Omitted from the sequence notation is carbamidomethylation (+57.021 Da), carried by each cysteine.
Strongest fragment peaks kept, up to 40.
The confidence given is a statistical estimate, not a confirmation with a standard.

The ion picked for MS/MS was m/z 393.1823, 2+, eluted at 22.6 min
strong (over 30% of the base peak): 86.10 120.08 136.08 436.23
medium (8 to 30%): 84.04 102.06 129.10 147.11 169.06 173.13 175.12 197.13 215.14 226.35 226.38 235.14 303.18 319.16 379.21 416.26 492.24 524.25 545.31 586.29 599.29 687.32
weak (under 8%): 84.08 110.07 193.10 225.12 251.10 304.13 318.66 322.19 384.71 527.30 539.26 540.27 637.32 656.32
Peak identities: 84.04 immonium E-H2O, 102.06 a(1), 120.08 immonium F, 136.08 immonium Y, 169.06 b(2)-H2O, 175.12 y(1), 322.19 y(2), 379.21 y(3), 436.23 y(4), 599.29 y(5), 656.32 y(6)
Matches:
* EGYGGFR (confidence 99%)
Modifications: none | Molecular formula: C35H48N10O11 | Calculated monoisotopic mass: 784.3504 Da | Error: -0.5 ppm | Cleavages seen: 6 of 6 | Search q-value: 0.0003

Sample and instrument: Source species: Homo sapiens. Sample details: strain: MCF7; material: cells; extract: pan-14-3-3 immunoprecipitation. Cleaved with trypsin. MS2 spectra: HCD, acquired on Orbitrap Exploris 480.